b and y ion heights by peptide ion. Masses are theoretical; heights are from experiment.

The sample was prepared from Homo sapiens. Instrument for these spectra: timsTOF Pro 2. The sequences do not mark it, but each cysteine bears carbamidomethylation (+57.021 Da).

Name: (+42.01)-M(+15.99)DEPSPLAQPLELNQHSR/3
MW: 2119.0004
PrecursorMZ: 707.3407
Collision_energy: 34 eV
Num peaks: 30
262.151 7 y2
264.138 5 y4++
305.080 43 b2
399.210 17 y3
434.123 25 b3
442.223 11 y7++
527.268 6 y4
531.176 14 b4
547.291 18 y9++
618.208 10 b5
641.311 35 y5
646.839 16 y11++
703.381 5 y12++
715.260 14 b6
751.907 60 y13++
754.395 14 y6
795.423 23 y14++
843.950 100 y15++
883.438 2 y7
899.382 4 b8
908.471 9 y16++
965.984 42 y17++
996.522 8 y8
1027.440 5 b9
1093.575 17 y9
1221.633 7 y10
1292.671 7 y11
1405.755 9 y12
1502.807 6 y13
1589.839 1 y14

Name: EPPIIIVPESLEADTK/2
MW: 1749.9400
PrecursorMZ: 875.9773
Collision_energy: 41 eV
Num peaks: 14
227.103 59 b2
324.155 56 b3
363.187 62 y3
437.239 80 b4
550.324 54 b5
663.408 23 b6
762.476 41 b7
763.383 100 y7
892.426 45 y8
989.479 62 y9
1088.547 39 y10
1201.631 32 y11
1314.715 22 y12
1317.730 44 b12

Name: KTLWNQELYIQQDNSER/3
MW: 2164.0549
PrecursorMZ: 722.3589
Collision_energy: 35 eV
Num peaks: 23
230.150 39 b2
322.182 45 b5++
391.194 34 y3
438.694 75 y7++
450.732 67 b7++
505.237 92 y4
507.274 100 b8++
529.313 43 b4
576.768 45 y9++
588.806 48 b9++
620.263 86 y5
643.356 34 b5
645.348 62 b10++
709.377 46 b11++
748.322 80 y6
771.415 30 b6
876.381 88 y7
900.457 41 b7
911.921 43 y14++
989.465 32 y8
1013.541 44 b8
1152.528 22 y9
1289.689 18 b10

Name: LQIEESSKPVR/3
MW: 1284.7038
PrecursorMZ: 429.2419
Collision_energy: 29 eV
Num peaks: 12
242.150 64 b2
371.240 32 y3
401.725 63 y7++
458.243 79 b8++
466.246 100 y8++
522.788 75 y9++
586.367 71 y5
613.319 38 b5
673.399 92 y6
700.351 57 b6
802.442 29 y7
931.484 43 y8

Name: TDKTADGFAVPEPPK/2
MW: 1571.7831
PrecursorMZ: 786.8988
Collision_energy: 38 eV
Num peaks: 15
341.218 58 y3
446.225 58 b4
517.262 35 b5
567.314 100 y5
632.289 66 b6
666.382 49 y6
689.310 53 b7
737.419 19 y7
907.416 43 b9
941.509 39 y9
1006.484 37 b10
1056.536 34 y10
1127.573 40 y11
1228.621 38 y12
1232.579 25 b12

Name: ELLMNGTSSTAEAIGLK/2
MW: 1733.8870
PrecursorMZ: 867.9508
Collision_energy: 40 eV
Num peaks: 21
243.134 59 b2
260.197 70 y2
317.218 100 y3
356.218 79 b3
430.302 91 y4
487.258 75 b4
501.340 15 y5
601.301 62 b5
630.382 81 y6
701.419 62 y7
759.371 70 b7
802.467 46 y8
846.403 53 b8
889.499 89 y9
976.531 47 y10
1077.579 37 y11
1134.600 48 y12
1248.643 41 y13
1305.599 41 b13
1379.683 41 y14
1492.768 55 y15

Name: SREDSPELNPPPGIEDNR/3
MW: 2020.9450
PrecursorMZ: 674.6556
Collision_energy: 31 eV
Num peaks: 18
289.162 40 y2
404.189 25 y3
449.225 48 y8++
457.714 42 b8++
488.210 9 b4
497.751 100 y9++
514.736 49 b9++
554.773 47 y10++
563.262 38 b10++
575.242 24 b5
646.315 37 y5
703.337 19 y6
800.390 25 y7
801.337 13 b7
897.442 11 y8
914.421 31 b8
994.495 34 y9
1028.464 24 b9

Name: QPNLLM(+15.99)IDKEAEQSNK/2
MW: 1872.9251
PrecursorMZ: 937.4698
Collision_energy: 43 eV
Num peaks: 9
340.162 86 b3
348.188 50 y3
453.246 100 b4
476.246 52 y4
805.369 5 y7
826.449 52 b7
933.464 27 y8
941.476 15 b8
1048.491 23 y9

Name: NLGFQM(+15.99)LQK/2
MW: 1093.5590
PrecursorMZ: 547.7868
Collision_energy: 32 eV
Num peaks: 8
228.134 54 b2
275.171 46 y2
285.156 47 b3
388.255 47 y3
535.291 25 y4
663.349 34 y5
810.418 47 y6
867.439 100 y7

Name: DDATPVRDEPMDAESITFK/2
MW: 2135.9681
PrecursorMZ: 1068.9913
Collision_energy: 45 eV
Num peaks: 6
231.061 100 b2
395.229 69 y3
403.146 63 b4
595.345 52 y5
755.368 52 b7
795.425 73 y7

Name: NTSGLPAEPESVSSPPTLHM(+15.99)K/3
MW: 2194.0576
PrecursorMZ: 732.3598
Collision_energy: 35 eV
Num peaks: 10
473.235 82 b5
544.291 100 y4
570.288 80 b6
713.356 79 y13++
742.392 98 y6
839.444 44 y7
861.922 95 y16++
918.464 93 y17++
990.491 19 y19++
1112.577 64 y10

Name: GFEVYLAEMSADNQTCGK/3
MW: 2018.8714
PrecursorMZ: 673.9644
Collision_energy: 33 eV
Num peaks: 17
205.097 90 b2
334.140 64 b3
433.208 100 b4
465.213 65 y4
490.709 96 y9++
593.271 84 y5
596.271 99 b5
707.314 57 y6
709.356 89 b6
780.393 75 b7
822.341 76 y7
843.877 34 y15++
893.378 51 y8
909.435 51 b8
980.410 56 y9
1111.451 57 y10
1240.493 55 y11

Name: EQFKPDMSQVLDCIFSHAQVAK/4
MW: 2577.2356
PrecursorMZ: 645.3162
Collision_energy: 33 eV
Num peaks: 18
258.108 23 b2
405.177 14 b3
445.277 44 y4
516.314 78 y5
533.272 100 b4
580.798 77 y10++
638.311 66 y11++
652.321 9 b11++
653.373 33 y6
694.853 98 y12++
709.835 59 b12++
740.405 48 y7
744.387 38 y13++
745.352 41 b6
846.392 42 b14++
876.392 54 b7
887.473 33 y8
1091.483 29 b9

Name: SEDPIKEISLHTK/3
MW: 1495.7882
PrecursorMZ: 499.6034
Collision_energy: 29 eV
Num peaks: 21
217.082 50 b2
248.160 45 y2
293.171 61 y5++
332.109 37 b3
385.219 57 y3
400.195 48 b7++
429.162 18 b4
478.282 70 y8++
498.303 35 y4
500.253 47 b9++
583.351 100 y10++
585.336 64 y5
625.325 17 b11++
640.864 78 y11++
698.420 49 y6
705.385 25 y12++
799.383 49 b7
827.462 19 y7
912.467 21 b8
955.557 34 y8
1068.641 8 y9